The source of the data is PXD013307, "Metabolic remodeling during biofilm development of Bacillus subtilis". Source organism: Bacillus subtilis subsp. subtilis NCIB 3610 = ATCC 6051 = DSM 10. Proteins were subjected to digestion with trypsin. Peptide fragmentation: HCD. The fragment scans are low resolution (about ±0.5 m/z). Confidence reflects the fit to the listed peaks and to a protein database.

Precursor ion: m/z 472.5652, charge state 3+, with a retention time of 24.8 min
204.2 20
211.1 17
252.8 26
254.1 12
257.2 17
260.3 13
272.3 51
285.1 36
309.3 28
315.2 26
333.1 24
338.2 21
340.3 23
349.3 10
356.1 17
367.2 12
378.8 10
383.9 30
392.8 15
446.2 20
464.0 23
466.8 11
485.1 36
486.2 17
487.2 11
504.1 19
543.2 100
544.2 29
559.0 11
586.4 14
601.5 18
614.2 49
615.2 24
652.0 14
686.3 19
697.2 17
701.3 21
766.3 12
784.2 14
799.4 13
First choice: HFAEETSAPLEGK, 99%
PTMs: none
Error: +0.6 ppm
Bonds covered: 9 of 12
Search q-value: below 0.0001
From protein: Coenzyme A biosynthesis bifunctional protein CoaBC (coaBC, O35033)
Protein positions: 178-190
Taxon: Bacillus subtilis
Order taken from the database: H1-F2, S7-A8, G12-K13
Identified fragments: 204.2 (y2), 333.1 (y3), 446.2 (y4), 543.2 (y5), 272.3 (y5^2), 701.3 (y7), 285.1 (b2), 356.1 (b3), 485.1 (b4), 614.2 (b5), 697.2 (b6-H2O), 349.3 (b6-H2O^2), 784.2 (b7-H2O), 257.2 (a2), 392.8 (b7-H2O^2 or y8-H2O^2), 544.2 (y5 13C), 615.2 (b5 13C)